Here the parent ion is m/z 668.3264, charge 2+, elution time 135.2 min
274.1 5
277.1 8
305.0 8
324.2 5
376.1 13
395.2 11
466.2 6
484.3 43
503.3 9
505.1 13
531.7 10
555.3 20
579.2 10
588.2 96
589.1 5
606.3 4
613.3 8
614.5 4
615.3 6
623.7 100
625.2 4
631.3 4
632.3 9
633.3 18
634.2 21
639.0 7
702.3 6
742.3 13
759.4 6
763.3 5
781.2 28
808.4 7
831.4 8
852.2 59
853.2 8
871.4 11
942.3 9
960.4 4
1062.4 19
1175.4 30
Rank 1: [Delta:H(2)C(2)]-DYAEEFAPIIAA [fairly high]
Monoisotopic mass: 1334.6394 Da; Mass error: -0.9 ppm; Intensity explained: 46%; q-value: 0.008; Protein: Aconitate hydratase, mitochondrial (SPAC24C9.06c, O13966); Species: Schizosaccharomyces pombe; Precursor neutral mass: 1334.638 Da; Order not shown by the fragments: D1-Y2, P8-I9
Peak identities: y_3 (274.1), a_2 (277.1), b_2 (305.0), b_3 (376.1), y_5-H2O (466.2), y_5 (484.3), b_4 (505.1), y_6 (555.3), a_5 (606.3), b_5 (634.2), y_7 (702.3), b_6-H2O (763.3), b_6 (781.2), y_8 (831.4), b_7 (852.2), b_7 isotope (853.2), y_9 (960.4), b_9 (1062.4), b_10 (1175.4)

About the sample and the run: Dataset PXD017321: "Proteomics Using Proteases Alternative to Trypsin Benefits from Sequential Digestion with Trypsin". The sample comes from Schizosaccharomyces pombe OY26. Sample conditions: strain: oy26; material: whole cell lysate; extract: in-gel digest with AspN. Digested with Asp-N. The fragmentation method was CID, and the measurements were made on LTQ Orbitrap Elite. Expect fragment mass errors of up to 0.5 m/z.